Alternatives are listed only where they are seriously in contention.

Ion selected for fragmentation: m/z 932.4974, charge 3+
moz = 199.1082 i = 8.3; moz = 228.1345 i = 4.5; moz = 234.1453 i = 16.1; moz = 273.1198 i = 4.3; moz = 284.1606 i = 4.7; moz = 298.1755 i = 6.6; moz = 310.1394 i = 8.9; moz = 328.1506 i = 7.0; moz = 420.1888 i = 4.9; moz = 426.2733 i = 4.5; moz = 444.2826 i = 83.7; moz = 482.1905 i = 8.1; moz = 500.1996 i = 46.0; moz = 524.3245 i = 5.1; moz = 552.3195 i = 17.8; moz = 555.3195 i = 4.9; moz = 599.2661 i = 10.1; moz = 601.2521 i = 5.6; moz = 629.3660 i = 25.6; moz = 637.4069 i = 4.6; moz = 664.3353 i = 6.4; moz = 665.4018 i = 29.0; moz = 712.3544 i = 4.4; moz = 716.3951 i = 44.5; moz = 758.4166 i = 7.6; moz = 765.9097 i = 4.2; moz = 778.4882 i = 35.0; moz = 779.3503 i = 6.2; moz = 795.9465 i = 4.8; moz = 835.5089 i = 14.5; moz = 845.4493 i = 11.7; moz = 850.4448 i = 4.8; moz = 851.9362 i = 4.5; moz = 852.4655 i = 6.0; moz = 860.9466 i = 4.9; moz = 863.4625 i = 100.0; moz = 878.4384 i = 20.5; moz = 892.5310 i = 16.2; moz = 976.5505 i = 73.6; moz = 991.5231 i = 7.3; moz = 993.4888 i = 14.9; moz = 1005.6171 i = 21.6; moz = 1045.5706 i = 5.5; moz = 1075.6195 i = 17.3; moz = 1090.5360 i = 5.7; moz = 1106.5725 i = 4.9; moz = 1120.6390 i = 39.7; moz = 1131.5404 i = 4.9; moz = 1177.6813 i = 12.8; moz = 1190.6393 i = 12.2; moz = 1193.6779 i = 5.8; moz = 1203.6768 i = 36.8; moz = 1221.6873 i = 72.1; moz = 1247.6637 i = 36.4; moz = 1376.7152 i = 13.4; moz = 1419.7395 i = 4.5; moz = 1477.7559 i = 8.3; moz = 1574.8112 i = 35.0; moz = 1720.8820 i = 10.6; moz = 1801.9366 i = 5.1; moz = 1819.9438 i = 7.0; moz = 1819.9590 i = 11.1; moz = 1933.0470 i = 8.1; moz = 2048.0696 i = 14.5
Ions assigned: {"y2 +SK": 234.15, "y4 +PL": 444.28, "y6 +GQ": 629.37, "y7 +S": 716.40, "y8 +F": 863.46, "y9 +I": 976.55, "y10 +V": 1075.62, "y11 +D": 1190.64, "y12 +G": 1247.66, "y13 +E": 1376.72, "y14 +T": 1477.76, "y15 +P": 1574.81, "b5": 552.32, "b6 +L": 665.40, "b7 +L": 778.49, "b8 +G": 835.51, "b9 +G": 892.53, "b10 +L": 1005.62, "b11 +D": 1120.64, "b12 +T": 1221.69, "b17": 1720.88, "b17++": 860.95, "b18 +V": 1819.94, "b19 +I": 1933.05, "y4-H2O": 426.27, "y5-NH3": 555.32, "y8-H2O": 845.45, "b3-H2O": 284.16, "b12-H2O": 1203.68, "b15-H2O++": 765.91, "b17-H2O++": 851.94, "b18-H2O": 1801.94, "a5": 524.32, "a6": 637.41, "int. TP": 199.11, "int. LGG": 228.13, "int. SGQ": 273.12, "int. PLS": 298.18, "int. PTE-H2O": 310.14, "int. PTE": 328.15, "int. FSGQ": 420.19, "int. PTEGD": 500.20, "int. PTEGDV": 599.27}
Peptide candidates:
* STLLHLLGGLDTPTEGDVIFSGQPLSK (prob. 99%)
Modifications: none | Elemental formula: C125H203N31O41 | Theoretical neutral mass: 2794.4753 Da | Error: -1.8 ppm | Share of listed intensity explained: 85% | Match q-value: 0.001 | Protein: Lipoprotein-releasing system ATP-binding protein LolD (lolD, A0ABD0BL47) | Taxon: Enterobacter cloacae | Order not fixed by the main ion series: S1-H5, G22-Q23, P24-L25, S26-K27

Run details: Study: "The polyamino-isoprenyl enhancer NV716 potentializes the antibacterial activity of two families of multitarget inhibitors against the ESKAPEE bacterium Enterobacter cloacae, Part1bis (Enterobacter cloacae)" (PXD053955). Species sampled: Enterobacter cloacae. Cells treated overnight with probe plus NV716 were bead-lysed, clicked to desthiobiotin-PEG3-azide and enriched on streptavidin. Proteins ran briefly into a NuPAGE gel and were trypsin digested. LC-MS/MS ran on a Q Exactive Plus with HCD, label-free quantification. Experimental condition: strain: ATCC 23355; material: cell lysate; extract: streptavidin enrichment of click-labelled proteins. Proteins were subjected to digestion with trypsin. Data acquired on Q Exactive Plus. Fragment peaks have been charge-reduced to 1+ wherever their charge could be determined.